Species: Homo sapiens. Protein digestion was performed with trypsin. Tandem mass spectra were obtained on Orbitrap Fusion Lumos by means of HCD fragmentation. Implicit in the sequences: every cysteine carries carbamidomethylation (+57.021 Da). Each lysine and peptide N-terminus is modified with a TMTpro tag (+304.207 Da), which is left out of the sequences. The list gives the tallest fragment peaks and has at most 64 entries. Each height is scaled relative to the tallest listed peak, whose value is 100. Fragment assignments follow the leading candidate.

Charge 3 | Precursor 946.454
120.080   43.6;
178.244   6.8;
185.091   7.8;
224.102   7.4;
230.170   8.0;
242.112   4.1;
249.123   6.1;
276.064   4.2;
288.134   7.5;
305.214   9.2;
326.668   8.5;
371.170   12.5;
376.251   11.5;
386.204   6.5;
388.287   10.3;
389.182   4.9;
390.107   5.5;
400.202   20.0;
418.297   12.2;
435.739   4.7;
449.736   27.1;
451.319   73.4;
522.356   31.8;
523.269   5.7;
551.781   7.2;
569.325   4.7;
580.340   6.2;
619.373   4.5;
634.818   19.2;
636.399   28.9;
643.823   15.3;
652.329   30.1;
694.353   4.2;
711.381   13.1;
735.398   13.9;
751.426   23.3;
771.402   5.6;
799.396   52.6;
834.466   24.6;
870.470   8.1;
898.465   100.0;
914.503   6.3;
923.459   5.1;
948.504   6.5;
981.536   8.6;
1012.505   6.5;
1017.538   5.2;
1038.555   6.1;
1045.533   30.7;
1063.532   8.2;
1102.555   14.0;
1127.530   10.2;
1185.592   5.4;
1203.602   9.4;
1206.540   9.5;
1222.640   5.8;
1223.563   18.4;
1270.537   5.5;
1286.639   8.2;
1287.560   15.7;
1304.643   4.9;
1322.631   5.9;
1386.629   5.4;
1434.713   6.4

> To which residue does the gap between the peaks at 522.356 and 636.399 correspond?
The residue mass of asparagine (N) is 114.043, which matches the gap of 114.043.

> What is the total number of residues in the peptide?
A total of 19 residues.

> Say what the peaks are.
451.319 is y1 +K; 522.356 is y2 +A; 636.399 is y3 +N; 751.426 is y4 +D; 449.736 is y5^2 +M[Oxidation]; 1012.505 is y6 +N; 1127.530 is y7 +D; 1287.560 is y8 +C; 1386.629 is y9 +V; 376.251 is b1 +A; 652.329 is b3 +M[Oxidation]E; 799.396 is b4 +F; 898.465 is b5 +V; 1045.533 is b6 +F; 1102.555 is b7 +G; 1203.602 is b8 +T; 1304.643 is b9 +T; 619.373 is y3-NH3; 834.466 is y5-CH4SO; 948.504 is y6-CH4SO; 1063.532 is y7-CH4SO; 1223.563 is y8-CH4SO; 1270.537 is y8-NH3; 1322.631 is y9-CH4SO; 735.398 is b4-CH4SO; 981.536 is b6-CH4SO; 1038.555 is b7-CH4SO; 1185.592 is b8-H2O; 1286.639 is b9-H2O; 771.402 is a4; 870.470 is a5; 1017.538 is a6; 249.123 is internal-TF; 276.064 is internal-CD; 390.107 is internal-CDN; 120.080 is imm(F); 305.214 is intact tag

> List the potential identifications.
AM[Oxidation]EFVFGTTFVCDNM[Oxidation]DNAK
Confidence: 0.99

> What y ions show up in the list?
y1, y2, y3, y4, y5, y6, y7, y8 and y9.

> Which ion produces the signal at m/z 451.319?
It is y1 at m/z 451.319: the last residue (K), charge 1+.

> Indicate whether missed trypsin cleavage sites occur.
No, none.

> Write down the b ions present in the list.
b1, b3, b4, b5, b6, b7, b8 and b9.